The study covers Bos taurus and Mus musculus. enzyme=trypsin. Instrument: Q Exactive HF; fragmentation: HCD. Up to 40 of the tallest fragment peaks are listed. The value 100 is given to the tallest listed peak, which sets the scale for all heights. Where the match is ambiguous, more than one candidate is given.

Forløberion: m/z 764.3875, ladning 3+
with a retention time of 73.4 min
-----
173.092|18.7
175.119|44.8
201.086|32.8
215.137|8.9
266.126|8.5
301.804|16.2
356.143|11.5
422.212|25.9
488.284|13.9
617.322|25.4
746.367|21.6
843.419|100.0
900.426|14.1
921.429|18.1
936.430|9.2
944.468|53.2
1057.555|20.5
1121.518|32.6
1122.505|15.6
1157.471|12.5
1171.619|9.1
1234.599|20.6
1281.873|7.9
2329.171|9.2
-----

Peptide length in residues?
The peptide is 20 residues long.

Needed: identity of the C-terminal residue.
Arginine (R).

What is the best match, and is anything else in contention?
AELDLEHQGQLLTPEEVVDR (high, 99%)

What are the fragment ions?
y1 +R = 175.119, y4 +VVD = 488.284, y5 +E = 617.322, y6 +E = 746.367, y7 +P = 843.419, y7 2+ = 422.212, y8 +T = 944.468, y9 +L = 1057.555, b2 +AE = 201.086, b8 = 936.430, b10 +GQ = 1121.518, b11 +L = 1234.599, a2 = 173.092, LT internal = 215.137, HQ internal = 266.126, PEE internal = 356.143

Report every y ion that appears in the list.
y1, y4, y5, y6, y7, y8 and y9.

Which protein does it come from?
Guanylyl cyclase-activating protein 2 (Guca1b, Q8VBV8, Mus musculus), residues 130 to 149.

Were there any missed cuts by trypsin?
Missed cleavages: none.

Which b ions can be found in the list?
b2, b8, b10 and b11.